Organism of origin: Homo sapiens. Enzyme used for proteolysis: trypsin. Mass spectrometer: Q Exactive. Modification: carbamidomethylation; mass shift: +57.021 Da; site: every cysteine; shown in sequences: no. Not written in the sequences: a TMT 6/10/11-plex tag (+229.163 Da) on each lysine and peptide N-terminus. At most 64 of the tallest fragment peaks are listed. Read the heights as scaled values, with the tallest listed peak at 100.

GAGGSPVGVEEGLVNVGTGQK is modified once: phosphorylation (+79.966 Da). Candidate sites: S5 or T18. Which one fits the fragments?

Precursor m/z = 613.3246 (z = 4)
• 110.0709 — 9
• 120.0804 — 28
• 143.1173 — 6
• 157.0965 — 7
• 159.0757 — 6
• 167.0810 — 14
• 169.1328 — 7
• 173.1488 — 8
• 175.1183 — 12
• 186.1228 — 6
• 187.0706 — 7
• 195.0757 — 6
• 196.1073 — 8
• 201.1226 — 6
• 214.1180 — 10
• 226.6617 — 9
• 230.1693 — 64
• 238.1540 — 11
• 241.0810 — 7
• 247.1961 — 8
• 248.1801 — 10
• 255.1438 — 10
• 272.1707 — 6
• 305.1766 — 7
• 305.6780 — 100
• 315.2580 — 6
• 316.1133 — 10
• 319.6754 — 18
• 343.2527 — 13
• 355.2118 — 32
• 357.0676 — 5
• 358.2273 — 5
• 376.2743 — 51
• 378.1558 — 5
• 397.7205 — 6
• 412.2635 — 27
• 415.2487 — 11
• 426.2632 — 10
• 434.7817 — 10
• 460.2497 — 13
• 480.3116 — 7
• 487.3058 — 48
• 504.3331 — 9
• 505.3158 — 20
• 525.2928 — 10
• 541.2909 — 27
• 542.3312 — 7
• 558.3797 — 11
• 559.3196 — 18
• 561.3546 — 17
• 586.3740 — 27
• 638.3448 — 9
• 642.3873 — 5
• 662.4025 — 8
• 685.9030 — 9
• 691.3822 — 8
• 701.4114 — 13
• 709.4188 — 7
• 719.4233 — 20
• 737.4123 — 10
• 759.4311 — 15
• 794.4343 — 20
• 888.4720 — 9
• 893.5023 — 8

It is S5, and not T18, that fits y4 at 662.4025 and y5 at 719.4233. The site turns out to be S5: GAGGS[Phospho]PVGVEEGLVNVGTGQK.

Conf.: near certain
Fragment annotation:
y1: 376.2743
y2: 504.3331
y3: 561.3546
y4: 662.4025
y5: 719.4233
b2: 358.2273
b3: 415.2487
y2-NH3: 487.3058
y5-H2O: 701.4114
b5-H3PO4: 541.2909
b6-H3PO4: 638.3448
b7-H3PO4: 737.4123
b8-H3PO4: 794.4343
b9-H3PO4: 893.5023
int(EEG): 316.1133
tag ion: 230.1693